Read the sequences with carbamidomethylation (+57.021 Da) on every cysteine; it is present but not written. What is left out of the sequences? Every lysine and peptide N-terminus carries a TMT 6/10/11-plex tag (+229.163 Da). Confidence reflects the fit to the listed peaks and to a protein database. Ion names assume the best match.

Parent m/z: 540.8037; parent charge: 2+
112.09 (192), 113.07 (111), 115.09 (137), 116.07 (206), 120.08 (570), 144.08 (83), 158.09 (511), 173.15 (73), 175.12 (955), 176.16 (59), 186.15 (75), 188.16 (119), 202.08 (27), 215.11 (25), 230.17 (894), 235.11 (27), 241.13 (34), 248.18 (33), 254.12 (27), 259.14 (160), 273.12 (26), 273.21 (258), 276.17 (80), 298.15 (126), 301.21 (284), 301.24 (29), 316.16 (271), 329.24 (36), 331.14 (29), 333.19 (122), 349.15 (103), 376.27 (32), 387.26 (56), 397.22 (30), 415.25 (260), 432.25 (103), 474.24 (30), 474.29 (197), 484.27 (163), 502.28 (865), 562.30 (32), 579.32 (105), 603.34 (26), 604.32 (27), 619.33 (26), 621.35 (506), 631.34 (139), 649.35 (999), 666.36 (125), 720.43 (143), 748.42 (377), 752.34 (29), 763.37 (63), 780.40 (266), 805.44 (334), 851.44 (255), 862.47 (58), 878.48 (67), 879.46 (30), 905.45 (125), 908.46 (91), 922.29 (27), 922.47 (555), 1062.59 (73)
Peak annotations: 175.12 -> y1+ +R; 276.17 -> y2+ +T; 333.19 -> y3+ +G; 432.25 -> y4+ +V; 579.32 -> y5+ +F; 666.36 -> y6+ +S; 780.40 -> y7+ +N; 301.21 -> b1+ +A; 415.25 -> b2+ +N; 502.28 -> b3+ +S; 649.35 -> b4+ +F; 748.42 -> b5+ +V; 805.44 -> b6+ +G; 158.09 -> y1-NH3+; 259.14 -> y2-NH3+; 316.16 -> y3-NH3+; 562.30 -> y5-NH3+; 763.37 -> y7-NH3+; 484.27 -> b3-H2O+; 631.34 -> b4-H2O+; 273.21 -> a1+; 387.26 -> a2+; 474.29 -> a3+; 621.35 -> a4+; 720.43 -> a5+; 202.08 -> NS internal; 235.11 -> SF internal; 331.14 -> NSF-H2O internal; 349.15 -> NSF internal; 112.09 -> immonium R-NH3; 120.08 -> immonium F; 230.17 -> tag ion
Top hit: ANSFVGTR - very strong
Modifications: only the fixed ones
Chemical formula: C44[13C]4H78N13[15N]O14
Calculated mass: 1079.5926 Da
Precursor mass error: +0.2 ppm
Explained intensity: 77%
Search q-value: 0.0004
Neutral mass: 1079.593 Da

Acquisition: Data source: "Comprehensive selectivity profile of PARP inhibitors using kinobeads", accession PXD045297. Organism: Homo sapiens. The sample: material: lysate mix of HEK293, K-562, HepG2 cells and placenta; method: kinobeads pull-down, TMT labelled. Peptides were produced with trypsin as the protease.